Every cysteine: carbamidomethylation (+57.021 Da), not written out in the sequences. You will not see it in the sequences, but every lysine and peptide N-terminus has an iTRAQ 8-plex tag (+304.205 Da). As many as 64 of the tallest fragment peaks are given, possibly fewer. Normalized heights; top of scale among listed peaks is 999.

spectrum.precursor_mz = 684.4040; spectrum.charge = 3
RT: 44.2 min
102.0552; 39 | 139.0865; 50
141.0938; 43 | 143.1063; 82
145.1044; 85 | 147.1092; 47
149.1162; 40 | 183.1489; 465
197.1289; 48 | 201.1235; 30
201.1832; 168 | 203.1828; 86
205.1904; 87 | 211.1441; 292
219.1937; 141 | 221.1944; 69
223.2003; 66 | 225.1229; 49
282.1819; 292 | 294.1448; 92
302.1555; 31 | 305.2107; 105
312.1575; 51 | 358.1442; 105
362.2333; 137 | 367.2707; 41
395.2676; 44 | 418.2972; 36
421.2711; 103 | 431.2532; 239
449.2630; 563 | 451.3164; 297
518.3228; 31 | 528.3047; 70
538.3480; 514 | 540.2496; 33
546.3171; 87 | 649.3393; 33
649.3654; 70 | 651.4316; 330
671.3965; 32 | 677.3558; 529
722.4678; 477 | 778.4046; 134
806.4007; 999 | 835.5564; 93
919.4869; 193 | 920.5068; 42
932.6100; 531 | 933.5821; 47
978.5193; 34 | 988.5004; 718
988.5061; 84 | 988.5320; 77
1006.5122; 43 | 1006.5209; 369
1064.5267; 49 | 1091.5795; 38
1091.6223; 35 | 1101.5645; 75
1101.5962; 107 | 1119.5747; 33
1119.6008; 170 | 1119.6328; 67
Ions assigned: 451.3164 (y1 +K), 538.3480 (y2 +S), 651.4316 (y3 +L), 722.4678 (y4 +A), 835.5564 (y5 +I), 932.6100 (y6 +P), 362.2333 (b1 +G), 449.2630 (b2 +S), 546.3171 (b3 +P), 677.3558 (b4 +M), 806.4007 (b5 +E), 919.4869 (b6 +I), 1006.5209 (b7 +S), 1119.6008 (b8 +L), 431.2532 (b2-H2O), 528.3047 (b3-H2O), 988.5061 (b7-H2O), 1101.5962 (b8-H2O), 421.2711 (a2), 518.3228 (a3), 649.3654 (a4), 778.4046 (a5), 978.5193 (a7), 183.1489 (LP-CO internal), 201.1235 (IS internal), 211.1441 (LP internal), 282.1819 (PIA internal), 358.1442 (PME internal), 102.0552 (E immonium), 305.2107 (intact tag)
Rank 1: GSPMEISLPIALSK, almost certain, 99%
Molecular formula: C78[13C]14H159N21[15N]2O26S; Calculated monoisotopic mass: 2050.1958 Da; Cleavages seen: 13 of 13; Source protein: Leukotriene A(4) hydrolase (LTA4H, A0ABI7XWI5); Taxon: Felis catus

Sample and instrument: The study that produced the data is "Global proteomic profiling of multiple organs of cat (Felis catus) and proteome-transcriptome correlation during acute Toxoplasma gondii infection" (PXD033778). Sample source (organism): Felis catus. Experimental condition: time: 7 days post-infection. The protease here was trypsin. The mass spectrometer used for acquisition was TripleTOF 5600.